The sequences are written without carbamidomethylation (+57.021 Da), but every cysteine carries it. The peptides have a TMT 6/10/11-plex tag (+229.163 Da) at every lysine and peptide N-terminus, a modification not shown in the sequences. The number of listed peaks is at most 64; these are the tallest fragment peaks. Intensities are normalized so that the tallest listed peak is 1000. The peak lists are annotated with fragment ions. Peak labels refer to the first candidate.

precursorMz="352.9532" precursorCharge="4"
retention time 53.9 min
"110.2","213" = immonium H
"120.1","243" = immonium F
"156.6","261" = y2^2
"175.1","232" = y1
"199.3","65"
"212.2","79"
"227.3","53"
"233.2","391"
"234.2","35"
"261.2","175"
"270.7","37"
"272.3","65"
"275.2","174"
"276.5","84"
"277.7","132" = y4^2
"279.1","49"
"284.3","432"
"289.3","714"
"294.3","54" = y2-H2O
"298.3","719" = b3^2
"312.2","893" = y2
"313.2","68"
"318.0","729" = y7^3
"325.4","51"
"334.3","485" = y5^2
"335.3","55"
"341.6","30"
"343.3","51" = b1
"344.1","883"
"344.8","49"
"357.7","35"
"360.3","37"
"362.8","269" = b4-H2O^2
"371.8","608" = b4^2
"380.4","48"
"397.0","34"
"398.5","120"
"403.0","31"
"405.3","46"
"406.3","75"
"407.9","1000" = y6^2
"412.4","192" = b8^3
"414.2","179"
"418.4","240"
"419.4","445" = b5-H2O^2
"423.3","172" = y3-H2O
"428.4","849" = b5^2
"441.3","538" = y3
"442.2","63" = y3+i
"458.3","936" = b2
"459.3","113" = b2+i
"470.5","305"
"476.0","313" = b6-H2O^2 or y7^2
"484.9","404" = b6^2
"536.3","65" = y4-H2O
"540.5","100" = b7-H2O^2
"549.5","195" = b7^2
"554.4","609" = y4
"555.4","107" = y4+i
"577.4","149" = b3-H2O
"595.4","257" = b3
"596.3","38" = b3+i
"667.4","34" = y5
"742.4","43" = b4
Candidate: IDHFILEHR
Reliability: confident
Mods: only the fixed ones; Mass error: +0.8 ppm; Share of listed intensity explained: 71%; Backbone bonds with an ion: 8 of 8; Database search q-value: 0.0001; Protein match: FSD1-like protein (FSD1L, Q9BXM9); Protein's organism: Homo sapiens; Precursor neutral mass: 1407.784 Da

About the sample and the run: The specimen is from Homo sapiens. Conditions of this sample: run type: fraction series; strain: Jurkat; material: cells; health: T-cell acute lymphoblastic leukemia cell line; time: 4 hours; tmt channels: vehicle (DMSO) x3, ALV1 1 µM, ALV2 1 µM; fraction: 17. Enzyme: trypsin. Measured on Orbitrap Fusion Lumos (CID). Low-resolution MS/MS; allow 0.5 m/z on fragment masses.